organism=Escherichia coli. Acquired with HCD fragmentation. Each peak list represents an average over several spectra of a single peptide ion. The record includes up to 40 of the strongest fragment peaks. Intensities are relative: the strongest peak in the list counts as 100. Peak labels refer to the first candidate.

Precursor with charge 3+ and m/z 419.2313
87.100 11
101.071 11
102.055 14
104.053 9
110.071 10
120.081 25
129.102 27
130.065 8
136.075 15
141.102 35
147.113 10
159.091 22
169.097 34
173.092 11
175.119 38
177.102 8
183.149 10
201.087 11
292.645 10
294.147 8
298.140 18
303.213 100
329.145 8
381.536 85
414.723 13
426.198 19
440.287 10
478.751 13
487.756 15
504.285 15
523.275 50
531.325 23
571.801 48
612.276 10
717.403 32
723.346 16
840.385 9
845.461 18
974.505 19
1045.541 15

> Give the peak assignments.
101.071 immonium Q
102.055 immonium E
141.102 int. PA-CO
159.091 immonium W
169.097 int. PA
173.092 int. AE-CO
175.119 y1
183.149 a2
201.087 int. AE
298.140 int. PAE
303.213 y2
329.145 int. AEQ
381.536 y9+++
414.723 y6-NH3++
426.198 int. PAEQ
478.751 y7-H2O++
487.756 y7++
523.275 y8++
531.325 y4
571.801 y9++
612.276 int. PAEQW
717.403 y5
845.461 y6
974.505 y7
1045.541 y8

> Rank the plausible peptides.
IPAEQWLDKR (confident, 99%)